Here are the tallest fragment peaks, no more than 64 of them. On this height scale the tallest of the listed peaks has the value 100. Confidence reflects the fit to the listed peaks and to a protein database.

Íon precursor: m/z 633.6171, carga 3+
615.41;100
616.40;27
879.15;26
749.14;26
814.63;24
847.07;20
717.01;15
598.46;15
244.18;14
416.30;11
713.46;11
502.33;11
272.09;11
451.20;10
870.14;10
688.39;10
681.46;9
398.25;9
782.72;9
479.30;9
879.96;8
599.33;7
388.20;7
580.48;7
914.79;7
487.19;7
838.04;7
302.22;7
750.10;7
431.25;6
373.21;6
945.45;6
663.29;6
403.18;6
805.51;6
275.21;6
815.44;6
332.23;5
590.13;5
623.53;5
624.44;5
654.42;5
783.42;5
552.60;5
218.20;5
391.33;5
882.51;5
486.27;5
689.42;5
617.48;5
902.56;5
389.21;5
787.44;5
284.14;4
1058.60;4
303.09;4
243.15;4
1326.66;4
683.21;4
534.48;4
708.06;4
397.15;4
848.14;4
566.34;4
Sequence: AAEMATEHLEENAAHM[Oxidation]K, 0.98
Modifications: oxidation on M16; Formula: C77H123N23O29S2; Monoisotopic mass: 1897.8298 Da; Error: -0.2 ppm; Bond coverage: 10 of 16; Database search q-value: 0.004; Precursor neutral mass: 1897.829 Da
Peaks accounted for: {"244.18": "a3", "272.09": "b3", "403.18": "b4", "431.25": "y3", "502.33": "y4", "598.46": "y10(2+)", "713.46": "y12(2+)", "749.14": "y13(2+)", "814.63": "y14(2+)", "870.14": "y15-H2O(2+)", "879.15": "y15(2+)", "945.45": "y8", "1058.60": "y9", "1326.66": "b12"}

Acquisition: Conditions of this sample: organism: enrichment culture (Acetobacterium wieringae and Comamonas sp.); material: cells; medium: H2/bicarbonate minimal medium; treatment: isoprene; time: 10 days. The proteins underwent trypsin digestion. For these measurements the instrument was Orbitrap Fusion Lumos and fragmentation was done by HCD. Fragment tolerance: 0.5 m/z.